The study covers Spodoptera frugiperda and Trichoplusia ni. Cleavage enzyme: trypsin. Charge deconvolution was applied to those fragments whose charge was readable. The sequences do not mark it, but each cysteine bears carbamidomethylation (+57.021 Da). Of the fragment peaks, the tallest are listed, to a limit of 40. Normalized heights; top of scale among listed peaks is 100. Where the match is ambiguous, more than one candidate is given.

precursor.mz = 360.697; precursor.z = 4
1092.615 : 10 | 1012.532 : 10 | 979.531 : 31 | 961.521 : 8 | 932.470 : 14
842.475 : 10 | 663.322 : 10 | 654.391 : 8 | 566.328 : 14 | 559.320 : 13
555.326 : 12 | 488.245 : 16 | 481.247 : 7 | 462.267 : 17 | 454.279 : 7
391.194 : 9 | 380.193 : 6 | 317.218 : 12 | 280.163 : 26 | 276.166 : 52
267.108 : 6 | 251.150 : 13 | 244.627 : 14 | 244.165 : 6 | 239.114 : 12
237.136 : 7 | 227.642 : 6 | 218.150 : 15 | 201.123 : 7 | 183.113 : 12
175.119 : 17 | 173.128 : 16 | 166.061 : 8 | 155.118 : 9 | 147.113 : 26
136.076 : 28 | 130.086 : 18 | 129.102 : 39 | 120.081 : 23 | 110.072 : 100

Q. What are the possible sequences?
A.
- M[Oxidation]SLIHSTVTHVAK (confidence 99%)

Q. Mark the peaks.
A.
110.072  Imm-H
129.102  y1-H2O+
979.531  y9+
147.113  y1+
130.086  y1-NH3+
218.150  y2+
251.150  internal-IH
317.218  y3+
555.326  y5+
239.114  internal-TH
1092.615  y10+
842.475  y8+
654.391  y6+
961.521  y9-H2O+
454.279  y4+
237.136  internal-HV
201.123  y2-NH3+
227.642  y4++

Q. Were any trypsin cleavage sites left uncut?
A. Missed cleavages: none.

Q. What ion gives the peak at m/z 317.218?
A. The annotation at m/z 317.218 is y3+, which stands for the last 3 residues (VAK), charge 1+.